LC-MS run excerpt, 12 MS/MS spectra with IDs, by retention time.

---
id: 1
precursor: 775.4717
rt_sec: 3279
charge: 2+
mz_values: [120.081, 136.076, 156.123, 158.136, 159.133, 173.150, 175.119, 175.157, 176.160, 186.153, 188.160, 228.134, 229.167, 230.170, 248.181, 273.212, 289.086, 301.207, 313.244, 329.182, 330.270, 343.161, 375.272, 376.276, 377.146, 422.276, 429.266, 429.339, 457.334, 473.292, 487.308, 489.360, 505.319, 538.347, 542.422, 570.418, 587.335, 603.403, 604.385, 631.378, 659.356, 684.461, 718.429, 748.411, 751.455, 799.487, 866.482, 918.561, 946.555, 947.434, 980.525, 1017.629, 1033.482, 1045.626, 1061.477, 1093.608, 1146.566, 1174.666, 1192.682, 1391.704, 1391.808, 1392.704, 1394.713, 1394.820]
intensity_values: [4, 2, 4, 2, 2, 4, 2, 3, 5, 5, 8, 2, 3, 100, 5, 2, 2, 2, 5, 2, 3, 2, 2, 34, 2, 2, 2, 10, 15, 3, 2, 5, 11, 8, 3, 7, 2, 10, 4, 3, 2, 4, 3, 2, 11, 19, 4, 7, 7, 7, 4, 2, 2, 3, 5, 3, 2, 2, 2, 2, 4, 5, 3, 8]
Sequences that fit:
1. K[+229.1629]VINDFVEK[+229.1629]	very strong
Ion assignments: 376.276 = y1, 505.319 = y2, 604.385 = y3, 751.455 = y4, 866.482 = y5, 980.525 = y6, 1093.608 = y7, 1192.682 = y8, 457.334 = b2, 570.418 = b3, 684.461 = b4, 799.487 = b5, 946.555 = b6, 1045.626 = b7, 1174.666 = b8, 487.308 = y2-H2O, 330.270 = a1, 429.339 = a2, 542.422 = a3, 918.561 = a6, 1017.629 = a7, 343.161 = internal IND, 377.146 = internal NDF, 120.081 = imm. F, 230.170 = tag ion

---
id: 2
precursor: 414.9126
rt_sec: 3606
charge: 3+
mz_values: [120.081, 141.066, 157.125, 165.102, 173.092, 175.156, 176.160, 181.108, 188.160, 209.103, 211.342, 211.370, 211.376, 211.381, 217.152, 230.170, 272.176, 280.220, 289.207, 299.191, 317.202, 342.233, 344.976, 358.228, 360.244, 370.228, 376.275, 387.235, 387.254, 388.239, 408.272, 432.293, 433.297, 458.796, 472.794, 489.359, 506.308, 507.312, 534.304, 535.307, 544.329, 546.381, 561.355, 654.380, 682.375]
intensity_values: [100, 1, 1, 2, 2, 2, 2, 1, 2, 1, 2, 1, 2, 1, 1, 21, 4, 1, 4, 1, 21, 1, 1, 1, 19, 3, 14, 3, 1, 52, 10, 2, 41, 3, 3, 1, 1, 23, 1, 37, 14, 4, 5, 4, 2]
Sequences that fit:
1. [+229.1629]-SAFFQGK[+229.1629]	very strong
Ion assignments: 376.275 = y1, 433.297 = y2, 217.152 = y2^2+, 561.355 = y3, 317.202 = b1, 388.239 = b2, 535.307 = b3, 682.375 = b4, 544.329 = y3-NH3, 370.228 = b2-H2O, 289.207 = a1, 360.244 = a2, 507.312 = a3, 654.380 = a4, 120.081 = imm. F, 230.170 = tag ion

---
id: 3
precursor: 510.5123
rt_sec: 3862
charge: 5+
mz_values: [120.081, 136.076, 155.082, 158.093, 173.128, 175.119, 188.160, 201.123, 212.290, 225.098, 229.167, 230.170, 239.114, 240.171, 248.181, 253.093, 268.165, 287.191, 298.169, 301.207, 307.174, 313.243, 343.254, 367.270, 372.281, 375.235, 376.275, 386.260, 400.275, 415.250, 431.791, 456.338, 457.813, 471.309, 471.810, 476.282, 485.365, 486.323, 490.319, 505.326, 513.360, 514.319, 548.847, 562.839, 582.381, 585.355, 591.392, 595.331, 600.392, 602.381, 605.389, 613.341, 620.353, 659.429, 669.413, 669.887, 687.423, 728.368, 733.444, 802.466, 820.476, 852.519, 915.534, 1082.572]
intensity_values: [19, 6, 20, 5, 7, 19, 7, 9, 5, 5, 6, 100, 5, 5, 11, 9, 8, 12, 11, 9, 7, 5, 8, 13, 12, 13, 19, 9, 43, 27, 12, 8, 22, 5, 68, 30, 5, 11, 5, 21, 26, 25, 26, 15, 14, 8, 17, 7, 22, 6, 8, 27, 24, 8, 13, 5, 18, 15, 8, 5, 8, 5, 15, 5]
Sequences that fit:
1. [+229.1629]-ANVAK[+229.1629]PGLVDDFEK[+229.1629]K[+229.1629] selected as M+1	very strong
Ion assignments: 376.275 = y1, 367.270 = y2^2+, 431.791 = y3^2+, 505.326 = y4^2+, 562.839 = y5^2+, 620.353 = y6^2+, 669.887 = y7^2+, 301.207 = b1, 415.250 = b2, 514.319 = b3, 585.355 = b4, 471.810 = b5^2+, 548.847 = b7^2+, 605.389 = b8^2+, 486.323 = a3, 268.165 = internal PGL, 120.081 = imm. F, 230.170 = tag ion

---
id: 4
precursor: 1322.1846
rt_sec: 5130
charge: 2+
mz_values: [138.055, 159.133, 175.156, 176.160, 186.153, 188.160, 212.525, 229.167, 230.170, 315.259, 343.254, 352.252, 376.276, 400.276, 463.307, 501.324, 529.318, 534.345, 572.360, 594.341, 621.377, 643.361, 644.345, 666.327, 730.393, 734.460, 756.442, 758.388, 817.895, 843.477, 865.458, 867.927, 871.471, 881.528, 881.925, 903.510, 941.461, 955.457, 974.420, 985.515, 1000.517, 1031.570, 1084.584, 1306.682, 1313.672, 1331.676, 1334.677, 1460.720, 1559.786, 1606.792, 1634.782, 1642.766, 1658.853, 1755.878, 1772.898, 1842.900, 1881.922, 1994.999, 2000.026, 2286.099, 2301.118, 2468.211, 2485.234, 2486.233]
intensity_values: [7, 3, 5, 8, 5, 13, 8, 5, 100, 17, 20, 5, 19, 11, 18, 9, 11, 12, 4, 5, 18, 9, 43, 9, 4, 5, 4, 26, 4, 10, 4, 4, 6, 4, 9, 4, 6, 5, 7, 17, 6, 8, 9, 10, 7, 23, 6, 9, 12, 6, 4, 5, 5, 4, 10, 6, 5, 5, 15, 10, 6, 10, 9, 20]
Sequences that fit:
1. [+229.1629]-LGEDNINVVEGNEQFISASK[+229.1629] plus a sodium ion in place of a proton (+21.982 Da), site not determined	strong
Ion assignments: 376.276 = y1, 463.307 = y2, 534.345 = y3, 621.377 = y4, 734.460 = y5, 881.528 = y6, 1331.676 = y10, 1460.720 = y11, 1559.786 = y12, 1658.853 = y13, 1772.898 = y14, 2000.026 = y16, 1000.517 = y16^2+, 2301.118 = y19, 343.254 = b1, 400.276 = b2, 529.318 = b3, 644.345 = b4, 758.388 = b5, 871.471 = b6, 985.515 = b7, 1084.584 = b8, 1634.782 = b13, 1755.878 = y14-NH3, 315.259 = a1, 501.324 = a3, 730.393 = a5, 843.477 = a6, 1606.792 = a13, 1313.672 = precursor-NH3^2+, 230.170 = tag ion

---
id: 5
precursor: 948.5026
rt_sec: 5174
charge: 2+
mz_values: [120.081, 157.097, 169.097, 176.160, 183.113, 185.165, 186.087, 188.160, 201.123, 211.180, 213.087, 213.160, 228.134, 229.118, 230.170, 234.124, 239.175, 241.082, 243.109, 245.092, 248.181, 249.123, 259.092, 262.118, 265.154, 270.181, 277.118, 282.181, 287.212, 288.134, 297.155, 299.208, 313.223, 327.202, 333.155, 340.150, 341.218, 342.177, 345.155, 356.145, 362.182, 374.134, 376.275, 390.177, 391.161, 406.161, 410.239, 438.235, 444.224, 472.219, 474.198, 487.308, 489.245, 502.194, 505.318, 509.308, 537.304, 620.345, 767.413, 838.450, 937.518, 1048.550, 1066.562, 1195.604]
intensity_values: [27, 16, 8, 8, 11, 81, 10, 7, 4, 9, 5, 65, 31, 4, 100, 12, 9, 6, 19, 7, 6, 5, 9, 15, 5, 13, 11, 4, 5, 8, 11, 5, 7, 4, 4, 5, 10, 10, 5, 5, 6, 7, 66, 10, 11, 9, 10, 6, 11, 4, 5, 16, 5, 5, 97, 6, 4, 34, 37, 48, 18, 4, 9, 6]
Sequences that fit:
1. VLVGANFEEVAFDEK[+229.1629]	very strong
Ion assignments: 376.275 = y1, 505.318 = y2, 620.345 = y3, 767.413 = y4, 838.450 = y5, 937.518 = y6, 1066.562 = y7, 1195.604 = y8, 213.160 = b2, 487.308 = y2-H2O, 1048.550 = y7-H2O, 537.304 = b6-NH3, 185.165 = a2, 157.097 = internal VG, 186.087 = internal AN, 201.123 = internal EV-CO, 228.134 = internal VGA, 229.118 = internal EV, 234.124 = internal NF-CO, 241.082 = internal EE-H2O, 243.109 = internal GAN, 249.123 = internal FE-CO, 259.092 = internal EE, 262.118 = internal NF, 270.181 = internal LVG, 277.118 = internal FE, 333.155 = internal ANF, 341.218 = internal LVGA, 342.177 = internal VGAN, 390.177 = internal GANF, 391.161 = internal NFE, 406.161 = internal FEE, 120.081 = imm. F, 230.170 = tag ion

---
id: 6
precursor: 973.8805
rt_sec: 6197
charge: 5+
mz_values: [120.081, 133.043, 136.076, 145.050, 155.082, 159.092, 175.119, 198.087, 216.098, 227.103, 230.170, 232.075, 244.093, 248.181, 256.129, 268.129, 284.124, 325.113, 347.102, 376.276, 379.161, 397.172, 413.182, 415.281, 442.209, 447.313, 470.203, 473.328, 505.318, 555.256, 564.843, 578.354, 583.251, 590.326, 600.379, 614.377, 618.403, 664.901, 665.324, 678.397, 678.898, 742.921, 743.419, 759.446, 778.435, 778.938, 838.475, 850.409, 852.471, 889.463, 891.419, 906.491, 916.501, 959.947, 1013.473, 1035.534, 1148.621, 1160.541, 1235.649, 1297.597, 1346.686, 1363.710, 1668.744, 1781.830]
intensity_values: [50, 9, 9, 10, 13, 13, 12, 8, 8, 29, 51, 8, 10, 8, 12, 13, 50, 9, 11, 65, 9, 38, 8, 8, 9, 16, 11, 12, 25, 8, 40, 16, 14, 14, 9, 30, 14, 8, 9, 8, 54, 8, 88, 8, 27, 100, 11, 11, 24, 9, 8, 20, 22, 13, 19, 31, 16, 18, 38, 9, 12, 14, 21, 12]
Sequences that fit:
1. [+229.1629]-K[+229.1629]LEQGNVEEAFQC[+57.0215]ADQILEGEVHLGGQEHFYMETQSVR selected as M+1	strong
Ion assignments: 175.119 = y1, 590.326 = y5, 850.409 = y7, 1013.473 = y8, 1160.541 = y9, 1297.597 = y10, 1668.744 = y14, 1781.830 = y15, 891.419 = y15^2+, 959.947 = y16^2+, 415.281 = b3^2+, 564.843 = b6^2+, 614.377 = b7^2+, 678.898 = b8^2+, 743.419 = b9^2+, 778.938 = b10^2+, 852.471 = b11^2+, 916.501 = b12^2+, 198.087 = internal QS-H2O, 216.098 = internal QS, 232.075 = internal C[+57.0215]A, 244.093 = internal DQ, 347.102 = internal C[+57.0215]AD, 120.081 = imm. F, 133.043 = imm. C(cam), 136.076 = imm. Y, 230.170 = tag ion

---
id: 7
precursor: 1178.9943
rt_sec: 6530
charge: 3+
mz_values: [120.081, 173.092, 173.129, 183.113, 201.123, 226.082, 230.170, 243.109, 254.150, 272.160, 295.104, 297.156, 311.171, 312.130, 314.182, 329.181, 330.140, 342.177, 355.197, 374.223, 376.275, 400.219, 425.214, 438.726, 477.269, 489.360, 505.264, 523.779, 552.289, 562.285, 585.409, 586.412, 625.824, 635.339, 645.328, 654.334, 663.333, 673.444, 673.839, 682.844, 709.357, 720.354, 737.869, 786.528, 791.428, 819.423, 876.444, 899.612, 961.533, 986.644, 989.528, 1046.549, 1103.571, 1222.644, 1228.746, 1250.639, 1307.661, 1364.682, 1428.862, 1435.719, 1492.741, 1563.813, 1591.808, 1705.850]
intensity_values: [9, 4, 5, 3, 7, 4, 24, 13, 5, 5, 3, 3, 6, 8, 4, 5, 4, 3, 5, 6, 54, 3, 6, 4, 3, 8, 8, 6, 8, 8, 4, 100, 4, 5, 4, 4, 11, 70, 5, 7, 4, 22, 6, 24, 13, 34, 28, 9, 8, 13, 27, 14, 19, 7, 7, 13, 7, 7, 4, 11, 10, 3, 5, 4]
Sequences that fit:
1. [+229.1629]-GSMGTGVGLGGFGGAGVGGITAVTVNQSLLSP[+15.9949]LK[+229.1629] selected as M+1	strong
Ion assignments: 376.275 = y1, 489.360 = y2, 374.223 = b2, 505.264 = b3, 562.285 = b4, 663.333 = b5, 720.354 = b6, 819.423 = b7, 876.444 = b8, 989.528 = b9, 1046.549 = b10, 1103.571 = b11, 1250.639 = b12, 1307.661 = b13, 1364.682 = b14, 1435.719 = b15, 1492.741 = b16, 1591.808 = b17, 1705.850 = b19, 645.328 = b5-H2O, 477.269 = a3, 635.339 = a5, 791.428 = a7, 961.533 = a9, 1222.644 = a12, 1563.813 = a17, 173.092 = internal TA, 173.129 = internal VT-CO, 183.113 = internal VT-H2O, 201.123 = internal VT, 243.109 = internal NQ, 254.150 = internal GIT-H2O, 272.160 = internal GIT, 311.171 = internal QSL-H2O, 312.130 = internal NQS-H2O, 329.181 = internal QSL, 330.140 = internal NQS, 342.177 = internal VNQ, 120.081 = imm. F, 230.170 = tag ion

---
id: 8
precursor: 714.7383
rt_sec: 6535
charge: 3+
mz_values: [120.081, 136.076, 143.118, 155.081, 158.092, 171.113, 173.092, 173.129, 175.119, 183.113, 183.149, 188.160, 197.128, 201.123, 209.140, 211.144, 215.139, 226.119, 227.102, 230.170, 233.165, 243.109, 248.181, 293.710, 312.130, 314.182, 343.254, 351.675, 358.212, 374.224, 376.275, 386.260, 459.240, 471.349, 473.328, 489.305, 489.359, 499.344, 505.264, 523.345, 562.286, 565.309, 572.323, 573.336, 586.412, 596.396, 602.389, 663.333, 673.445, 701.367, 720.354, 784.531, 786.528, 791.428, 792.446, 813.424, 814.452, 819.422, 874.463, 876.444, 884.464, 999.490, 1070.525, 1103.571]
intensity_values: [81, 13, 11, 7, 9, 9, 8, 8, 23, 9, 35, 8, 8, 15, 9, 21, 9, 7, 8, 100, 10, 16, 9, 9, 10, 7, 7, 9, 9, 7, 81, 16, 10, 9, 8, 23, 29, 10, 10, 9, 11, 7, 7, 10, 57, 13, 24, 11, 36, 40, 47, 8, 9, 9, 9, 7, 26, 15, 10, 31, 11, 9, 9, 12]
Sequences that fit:
1. MK[+229.1629]LPIFIADAFTATAFR	strong
Ion assignments: 175.119 = y1, 565.309 = y5, 813.424 = y7, 884.464 = y8, 999.490 = y9, 1070.525 = y10, 489.305 = b2, 602.389 = b3, 158.092 = y1-NH3, 120.081 = imm. F, 230.170 = tag ion

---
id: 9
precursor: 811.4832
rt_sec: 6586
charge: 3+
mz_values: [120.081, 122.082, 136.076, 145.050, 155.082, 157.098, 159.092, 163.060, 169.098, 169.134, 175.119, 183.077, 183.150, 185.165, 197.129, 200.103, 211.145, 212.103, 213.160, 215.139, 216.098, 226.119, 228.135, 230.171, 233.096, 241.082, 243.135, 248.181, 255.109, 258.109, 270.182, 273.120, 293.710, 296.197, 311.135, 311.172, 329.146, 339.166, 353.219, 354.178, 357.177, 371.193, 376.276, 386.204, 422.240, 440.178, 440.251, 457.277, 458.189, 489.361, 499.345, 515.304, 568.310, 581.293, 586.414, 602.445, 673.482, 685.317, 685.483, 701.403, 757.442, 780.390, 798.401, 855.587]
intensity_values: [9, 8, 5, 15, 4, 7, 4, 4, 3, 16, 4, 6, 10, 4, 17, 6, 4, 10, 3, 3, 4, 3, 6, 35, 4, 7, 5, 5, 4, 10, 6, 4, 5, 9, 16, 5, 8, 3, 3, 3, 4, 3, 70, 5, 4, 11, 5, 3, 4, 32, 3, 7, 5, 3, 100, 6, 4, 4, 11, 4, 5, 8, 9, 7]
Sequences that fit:
1. EAQELNLPVVGSQLVGLVPLK[+229.1629]	strong
Ion assignments: 376.276 = y1, 489.361 = y2, 586.414 = y3, 293.710 = y3^2+, 685.483 = y4, 855.587 = y6, 329.146 = b3, 458.189 = b4, 685.317 = b6, 798.401 = b7, 183.077 = b2-H2O, 311.135 = b3-H2O, 440.178 = b4-H2O, 780.390 = b7-H2O, 157.098 = internal VG, 169.134 = internal PV-CO, 183.150 = internal LP-CO, 185.165 = internal LV-CO, 197.129 = internal PV, 200.103 = internal AQ, 211.145 = internal LP, 213.160 = internal LV, 215.139 = internal EL-CO, 216.098 = internal SQ, 228.135 = internal LN, 243.135 = internal EL, 255.109 = internal GSQ-H2O, 258.109 = internal QE, 270.182 = internal LVG, 273.120 = internal GSQ, 296.197 = internal PVV, 339.166 = internal ELN-H2O, 353.219 = internal PVVG, 357.177 = internal ELN, 371.193 = internal QEL, 386.204 = internal GSQL, 440.251 = internal PVVGS, 568.310 = internal PVVGSQ, 230.171 = tag ion

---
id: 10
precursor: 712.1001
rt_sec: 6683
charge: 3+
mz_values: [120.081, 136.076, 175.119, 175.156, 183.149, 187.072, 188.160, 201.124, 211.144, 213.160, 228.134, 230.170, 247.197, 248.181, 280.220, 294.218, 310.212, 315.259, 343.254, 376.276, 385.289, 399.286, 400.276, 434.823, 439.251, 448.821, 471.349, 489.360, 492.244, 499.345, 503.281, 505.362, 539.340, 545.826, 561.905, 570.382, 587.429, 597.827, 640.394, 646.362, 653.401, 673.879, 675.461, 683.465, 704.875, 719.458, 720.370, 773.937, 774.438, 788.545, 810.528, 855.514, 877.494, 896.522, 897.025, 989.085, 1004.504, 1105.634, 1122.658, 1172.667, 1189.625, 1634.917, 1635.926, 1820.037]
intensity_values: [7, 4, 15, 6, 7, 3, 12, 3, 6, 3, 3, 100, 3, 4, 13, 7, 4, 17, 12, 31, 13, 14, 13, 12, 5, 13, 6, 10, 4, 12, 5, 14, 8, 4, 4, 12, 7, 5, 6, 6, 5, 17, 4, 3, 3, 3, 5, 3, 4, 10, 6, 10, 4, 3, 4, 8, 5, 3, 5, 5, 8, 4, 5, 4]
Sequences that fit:
1. [+229.1629]-IGVAIGDQILDLSVIK[+229.1629] + a sodium ion in place of a proton (+21.982 Da) (site open)	strong
Ion assignments: 376.276 = y1, 489.360 = y2, 675.461 = y4, 788.545 = y5, 896.522 = y15^2+, 343.254 = b1, 400.276 = b2, 499.345 = b3, 570.382 = b4, 683.465 = b5, 877.494 = b7, 315.259 = a1, 471.349 = a3, 228.134 = internal GVA, 492.244 = internal D[+21.9819]QIL, 230.170 = tag ion, 897.025 = y15^2+ isotope

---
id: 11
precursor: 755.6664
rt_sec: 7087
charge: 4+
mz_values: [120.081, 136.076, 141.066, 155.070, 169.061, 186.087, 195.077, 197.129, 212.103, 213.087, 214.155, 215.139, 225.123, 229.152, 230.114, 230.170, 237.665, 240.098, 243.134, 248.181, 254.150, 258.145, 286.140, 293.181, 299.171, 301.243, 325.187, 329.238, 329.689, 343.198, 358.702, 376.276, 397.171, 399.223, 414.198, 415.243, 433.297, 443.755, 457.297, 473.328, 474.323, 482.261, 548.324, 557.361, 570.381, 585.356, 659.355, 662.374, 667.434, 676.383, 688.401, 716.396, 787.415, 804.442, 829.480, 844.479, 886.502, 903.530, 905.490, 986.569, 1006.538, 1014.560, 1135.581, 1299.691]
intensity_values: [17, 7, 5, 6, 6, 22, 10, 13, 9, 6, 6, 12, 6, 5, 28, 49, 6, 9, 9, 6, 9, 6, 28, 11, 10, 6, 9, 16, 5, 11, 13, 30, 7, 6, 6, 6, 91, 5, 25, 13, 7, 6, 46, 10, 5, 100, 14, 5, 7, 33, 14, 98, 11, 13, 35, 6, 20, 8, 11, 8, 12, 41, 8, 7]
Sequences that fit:
1. [+229.1629]-VQQM[+15.9949]IGQIDGLITQLETTQQDGK[+229.1629] selected as M+1	strong
Ion assignments: 376.276 = y1, 433.297 = y2, 548.324 = y3, 676.383 = y4, 804.442 = y5, 905.490 = y6, 1006.538 = y7, 1135.581 = y8, 329.238 = b1, 457.297 = b2, 585.356 = b3, 659.355 = y4-NH3, 329.689 = y4-H2O^2+, 787.415 = y5-NH3, 301.243 = a1, 557.361 = a3, 286.140 = internal IDG, 299.171 = internal IGQ, 325.187 = internal ITQ-H2O, 343.198 = internal ITQ, 399.223 = internal IDGL, 414.198 = internal GQID, 230.170 = tag ion

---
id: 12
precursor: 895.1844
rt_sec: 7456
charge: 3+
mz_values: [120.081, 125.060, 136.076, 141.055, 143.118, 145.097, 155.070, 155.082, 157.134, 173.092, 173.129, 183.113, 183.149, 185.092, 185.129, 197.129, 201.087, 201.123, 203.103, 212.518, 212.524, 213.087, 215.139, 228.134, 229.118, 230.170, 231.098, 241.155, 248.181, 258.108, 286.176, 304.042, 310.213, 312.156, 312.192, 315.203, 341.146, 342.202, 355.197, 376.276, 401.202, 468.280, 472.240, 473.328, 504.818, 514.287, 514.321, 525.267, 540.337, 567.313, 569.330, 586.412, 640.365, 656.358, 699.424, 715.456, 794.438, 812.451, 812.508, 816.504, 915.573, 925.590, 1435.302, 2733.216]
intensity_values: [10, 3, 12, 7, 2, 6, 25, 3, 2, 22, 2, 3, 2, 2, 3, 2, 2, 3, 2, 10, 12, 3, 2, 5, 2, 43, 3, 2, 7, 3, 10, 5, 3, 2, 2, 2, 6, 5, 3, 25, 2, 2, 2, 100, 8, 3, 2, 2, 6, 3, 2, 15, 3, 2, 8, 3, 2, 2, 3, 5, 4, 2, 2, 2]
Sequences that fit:
1. TALLDAAGVASLLTTAEAVVTEIPK[+229.1629]	strong
Ion assignments: 376.276 = y1, 473.328 = y2, 586.412 = y3, 715.456 = y4, 816.504 = y5, 915.573 = y6, 173.092 = b2, 286.176 = b3, 514.287 = b5, 656.358 = b7, 812.451 = b9, 155.082 = b2-H2O, 567.313 = b6-H2O, 794.438 = b9-H2O, 145.097 = a2, 157.134 = internal AL-CO, 173.129 = internal SL-CO, 183.113 = internal SL-H2O, 185.092 = internal TT-H2O, 185.129 = internal AL, 197.129 = internal LT-H2O, 201.087 = internal AE, 201.123 = internal SL, 203.103 = internal TT, 213.087 = internal TE-H2O, 215.139 = internal LT, 228.134 = internal AGV, 229.118 = internal LD, 231.098 = internal TE, 258.108 = internal DAA, 342.202 = internal LLD, 230.170 = tag ion

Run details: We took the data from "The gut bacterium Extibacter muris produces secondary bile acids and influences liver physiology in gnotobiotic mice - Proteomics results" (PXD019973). The sample material stems from Mus musculus. Recorded for this sample: material: liver. Digest: trypsin. Data acquired on Q Exactive HF.